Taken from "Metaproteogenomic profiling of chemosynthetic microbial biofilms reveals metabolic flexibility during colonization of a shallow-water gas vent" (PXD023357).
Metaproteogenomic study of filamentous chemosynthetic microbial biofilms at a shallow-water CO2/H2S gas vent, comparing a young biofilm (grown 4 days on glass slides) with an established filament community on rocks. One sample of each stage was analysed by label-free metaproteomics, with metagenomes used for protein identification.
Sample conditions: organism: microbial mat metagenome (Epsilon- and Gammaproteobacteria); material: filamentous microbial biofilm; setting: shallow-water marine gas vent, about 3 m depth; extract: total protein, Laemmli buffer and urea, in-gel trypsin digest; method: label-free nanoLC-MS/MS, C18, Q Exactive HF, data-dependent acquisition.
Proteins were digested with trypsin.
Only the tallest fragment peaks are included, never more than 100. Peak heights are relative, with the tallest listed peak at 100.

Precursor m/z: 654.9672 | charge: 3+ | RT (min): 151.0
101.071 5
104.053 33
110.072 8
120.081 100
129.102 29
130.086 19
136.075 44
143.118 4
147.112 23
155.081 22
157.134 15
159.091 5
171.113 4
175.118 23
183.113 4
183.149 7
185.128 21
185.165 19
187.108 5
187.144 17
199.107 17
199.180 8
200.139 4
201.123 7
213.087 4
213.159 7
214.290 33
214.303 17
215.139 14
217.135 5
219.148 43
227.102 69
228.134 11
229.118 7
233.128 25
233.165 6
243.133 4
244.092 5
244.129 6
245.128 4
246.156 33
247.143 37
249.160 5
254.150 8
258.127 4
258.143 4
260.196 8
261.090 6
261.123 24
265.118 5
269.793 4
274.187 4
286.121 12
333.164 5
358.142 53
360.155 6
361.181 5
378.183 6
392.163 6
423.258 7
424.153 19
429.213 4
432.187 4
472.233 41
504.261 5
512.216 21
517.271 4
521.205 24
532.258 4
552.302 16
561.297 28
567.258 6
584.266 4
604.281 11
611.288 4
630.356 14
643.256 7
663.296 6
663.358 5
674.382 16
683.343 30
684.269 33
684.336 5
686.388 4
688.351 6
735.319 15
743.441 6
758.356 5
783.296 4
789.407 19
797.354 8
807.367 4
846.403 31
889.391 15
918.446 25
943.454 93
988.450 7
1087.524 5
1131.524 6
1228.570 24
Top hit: no confident match